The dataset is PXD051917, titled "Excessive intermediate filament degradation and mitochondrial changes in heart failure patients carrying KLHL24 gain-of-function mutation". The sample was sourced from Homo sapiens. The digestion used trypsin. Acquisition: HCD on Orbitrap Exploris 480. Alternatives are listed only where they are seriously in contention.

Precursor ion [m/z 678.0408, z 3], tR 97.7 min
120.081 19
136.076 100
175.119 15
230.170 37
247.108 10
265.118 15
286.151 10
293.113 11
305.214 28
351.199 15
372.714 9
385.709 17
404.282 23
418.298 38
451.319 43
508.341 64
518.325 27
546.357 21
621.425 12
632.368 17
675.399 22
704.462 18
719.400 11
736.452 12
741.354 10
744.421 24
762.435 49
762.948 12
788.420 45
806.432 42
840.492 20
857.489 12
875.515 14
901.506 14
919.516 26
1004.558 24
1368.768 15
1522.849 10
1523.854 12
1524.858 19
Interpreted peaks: [(451.32, "y1 +K[TMTpro]"), (508.34, "y2 +G"), (621.43, "y3 +L"), (736.45, "y4 +D"), (418.30, "b1 +[TMTpro]-L"), (546.36, "b2 +Q"), (675.40, "b3 +E"), (762.44, "b4 +S"), (875.52, "b5 +I"), (1004.56, "b6 +E"), (744.42, "b4-H2O"), (265.12, "internal EY-CO"), (293.11, "internal EY"), (136.08, "immonium Y"), (305.21, "intact tag")]
ID: [TMTpro]-LQESIEYEDLGK[TMTpro]
Reliability: 99%
PTMs: a TMTpro tag on the N-terminus and a TMTpro tag on K12; Elemental formula: C78[13C]14H148N16[15N]4O30; Bonds covered: 10 of 11; Order not fixed by the main ion series: Y7-E8
Further peaks fit a co-eluting peptide: [TMTpro]-VNNSSLIGVGYTQTLRPGVK[TMTpro] (4+, m/z 678.65): b2 518.33, b3 632.37, y4 704.46, b4 719.40, b5 806.43, b6 919.52